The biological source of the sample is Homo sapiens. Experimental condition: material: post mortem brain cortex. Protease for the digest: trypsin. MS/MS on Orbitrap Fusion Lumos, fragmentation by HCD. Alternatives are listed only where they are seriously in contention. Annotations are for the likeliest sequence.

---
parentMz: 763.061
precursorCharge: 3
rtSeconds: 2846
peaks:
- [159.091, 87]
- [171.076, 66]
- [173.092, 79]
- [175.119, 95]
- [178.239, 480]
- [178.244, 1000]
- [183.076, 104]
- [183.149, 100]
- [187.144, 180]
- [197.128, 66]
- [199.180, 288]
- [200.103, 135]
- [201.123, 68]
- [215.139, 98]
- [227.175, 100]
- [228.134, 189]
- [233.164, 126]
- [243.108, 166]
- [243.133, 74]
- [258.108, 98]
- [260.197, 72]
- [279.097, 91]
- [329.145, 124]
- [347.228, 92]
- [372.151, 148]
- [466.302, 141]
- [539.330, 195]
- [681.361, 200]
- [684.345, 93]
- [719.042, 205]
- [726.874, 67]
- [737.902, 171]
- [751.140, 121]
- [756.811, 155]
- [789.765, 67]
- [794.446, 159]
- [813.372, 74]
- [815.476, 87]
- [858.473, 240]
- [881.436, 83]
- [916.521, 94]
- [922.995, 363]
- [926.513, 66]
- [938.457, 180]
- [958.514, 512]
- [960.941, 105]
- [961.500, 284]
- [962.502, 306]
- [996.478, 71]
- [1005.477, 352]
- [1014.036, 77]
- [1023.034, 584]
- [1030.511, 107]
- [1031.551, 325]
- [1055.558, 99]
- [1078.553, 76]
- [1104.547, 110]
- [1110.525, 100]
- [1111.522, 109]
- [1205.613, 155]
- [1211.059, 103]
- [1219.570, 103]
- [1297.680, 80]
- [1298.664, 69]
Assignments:
y3 347.228
y7 881.436
y8 938.457
y11 1205.613
y12++ 681.361
y13++ 737.902
y14++ 794.446
y15++ 858.473
y16++ 922.995
y17++ 958.514
y18++ 1023.034
b2 243.108
b3 372.151
b7 813.372
y18-H2O++ 1014.036
y19-NH3++ 1078.553
QEA internal 329.145
Possible identities:
#1 (+43.01)-AQEAEQLLRGPLGDQYQTVK | about even
Measured neutral mass: 2286.161 Da